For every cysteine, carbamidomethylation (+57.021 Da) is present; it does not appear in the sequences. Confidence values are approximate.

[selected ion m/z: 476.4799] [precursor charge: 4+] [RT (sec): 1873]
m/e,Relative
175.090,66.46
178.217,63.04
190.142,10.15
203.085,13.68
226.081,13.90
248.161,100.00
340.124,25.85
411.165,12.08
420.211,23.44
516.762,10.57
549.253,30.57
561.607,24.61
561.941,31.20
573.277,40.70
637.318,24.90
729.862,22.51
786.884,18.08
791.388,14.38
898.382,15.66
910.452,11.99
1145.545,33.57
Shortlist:
  AMQNNAKPEQK(+114.04)EGDTK | high
Modified residues: a diglycine remnant of ubiquitin on K11 | Elemental formula: C76H127N25O30S | Theoretical neutral mass: 1901.8901 Da | Intensity explained: 64% | Bonds covered: 9 of 15 | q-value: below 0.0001 | From protein: Proteasomal ubiquitin receptor ADRM1 (ADRM1, Q16186) | Position in protein: 380-395 | Protein's organism: Homo sapiens | Precursor neutral mass: 1901.890 Da
Peak labels: 175.09 is a2; 203.09 is b2; 248.16 is y2; 420.21 is y4; 549.25 is y5; 573.28 is y9++; 637.32 is y10++; 729.86 is y12++; 786.88 is y13++; 791.39 is y6; 1145.55 is y9

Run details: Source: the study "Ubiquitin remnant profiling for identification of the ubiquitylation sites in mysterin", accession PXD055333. The sample comes from Homo sapiens. Conditions of this sample: strain: HEK293T; material: cells; genotype: mysterin RING finger mutant (H4014N) overexpression; extract: K-ε-GG ubiquitin remnant peptide enrichment. The proteins underwent trypsin digestion. Instrument: Orbitrap Fusion Lumos (fragmentation by HCD).